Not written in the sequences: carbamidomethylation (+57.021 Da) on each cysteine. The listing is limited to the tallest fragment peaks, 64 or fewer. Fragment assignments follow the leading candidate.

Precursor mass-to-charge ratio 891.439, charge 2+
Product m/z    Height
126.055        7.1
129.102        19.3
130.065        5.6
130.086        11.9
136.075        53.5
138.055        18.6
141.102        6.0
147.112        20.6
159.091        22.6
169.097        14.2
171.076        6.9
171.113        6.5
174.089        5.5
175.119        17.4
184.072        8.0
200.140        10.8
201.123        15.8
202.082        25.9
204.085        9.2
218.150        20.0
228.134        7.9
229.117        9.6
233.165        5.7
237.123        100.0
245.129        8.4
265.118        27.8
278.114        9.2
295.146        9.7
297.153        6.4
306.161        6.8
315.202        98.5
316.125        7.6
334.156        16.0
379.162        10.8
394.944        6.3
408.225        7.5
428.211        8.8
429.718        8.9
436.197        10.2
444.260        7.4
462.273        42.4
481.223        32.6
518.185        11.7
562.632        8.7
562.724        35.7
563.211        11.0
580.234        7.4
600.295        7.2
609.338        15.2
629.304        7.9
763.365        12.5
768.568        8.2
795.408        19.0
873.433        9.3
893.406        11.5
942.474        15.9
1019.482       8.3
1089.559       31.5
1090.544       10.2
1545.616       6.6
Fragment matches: 129.102 y1-H2O | 130.086 y1-NH3 | 136.075 Imm-Y | 141.102 internal-PA-CO | 147.112 y1 | 159.091 Imm-W | 169.097 internal-PA | 184.072 internal-NS-H2O | 200.140 y2-H2O | 201.123 y2-NH3 | 202.082 internal-NS | 218.150 y2 | 228.134 internal-NI | 237.123 a2 | 245.129 internal-FP | 265.118 b2 | 278.114 internal-YN | 295.146 internal-FF | 306.161 internal-FW-CO | 315.202 y3 | 316.125 internal-NSN | 334.156 internal-FW | 379.162 b3 | 408.225 internal-IFF | 444.260 y4-H2O | 462.273 y4 | 481.223 internal-FFW | 563.211 b5-NH3 | 580.234 b5 | 609.338 y5 | 795.408 y6 | 942.474 y7 | 1089.559 y8
Rank 1: TYNSNIFFWFFPAK
Chance of being right: 99%
Could also be: none
PTMs: none
Molecular formula: C91H116N18O20
Backbone bonds with an ion: 11 of 13
Residues whose order the peaks leave open: T1-Y2, S4-N5

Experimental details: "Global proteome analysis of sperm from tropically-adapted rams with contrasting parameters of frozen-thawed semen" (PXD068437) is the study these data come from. Species of origin: Ovis aries. The sample: strain: hair sheep. The digesting enzyme was trypsin. The measurements were made on Q Exactive Plus.